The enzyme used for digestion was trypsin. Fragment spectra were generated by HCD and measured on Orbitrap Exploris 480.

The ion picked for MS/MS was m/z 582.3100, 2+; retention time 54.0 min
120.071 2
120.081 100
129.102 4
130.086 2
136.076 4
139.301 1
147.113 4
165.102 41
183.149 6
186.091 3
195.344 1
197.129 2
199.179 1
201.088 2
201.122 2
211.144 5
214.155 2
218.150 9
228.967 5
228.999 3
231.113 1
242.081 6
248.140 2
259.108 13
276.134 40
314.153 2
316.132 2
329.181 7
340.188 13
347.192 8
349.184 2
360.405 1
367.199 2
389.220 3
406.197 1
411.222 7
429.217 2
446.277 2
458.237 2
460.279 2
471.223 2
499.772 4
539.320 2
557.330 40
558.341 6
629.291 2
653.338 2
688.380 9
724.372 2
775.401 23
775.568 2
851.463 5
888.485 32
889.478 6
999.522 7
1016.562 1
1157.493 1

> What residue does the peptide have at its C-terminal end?
It is lysine (K).

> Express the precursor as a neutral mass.
First m/z − 1.00728, then × 2: 1162.605 Da.

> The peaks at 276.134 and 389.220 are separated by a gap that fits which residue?
The spacing of 113.086 matches leucine or isoleucine (L/I), whose residue mass is 113.084.

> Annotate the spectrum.
y1 147.113, y2 218.150, y3 347.192, y4 460.279, y5 557.330, y6 688.380, y7 775.401, y8 888.485, b2 276.134, b3 389.220, y1-H2O 129.102, y1-NH3 130.086, y2-NH3 201.122, y3-H2O 329.181, y5-H2O 539.320, y9-NH3 999.522, y9-H2O^2 499.772, b2-NH3 259.108, b4-H2O 458.237, a2 248.140, internal PI-CO 183.149, internal EA 201.088, internal PI 211.144, internal SMP 316.132, internal PIE 340.188, internal PIEA 411.222, internal LSMP 429.217, Imm-F 120.081

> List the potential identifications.
1. FQLSMPIEAK (99%)

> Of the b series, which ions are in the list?
b2 and b3.

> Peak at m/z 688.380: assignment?
The m/z 688.380 peak is y6, meaning the last 6 residues (MPIEAK), charge 1+.

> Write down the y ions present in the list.
y1, y2, y3, y4, y5, y6, y7 and y8.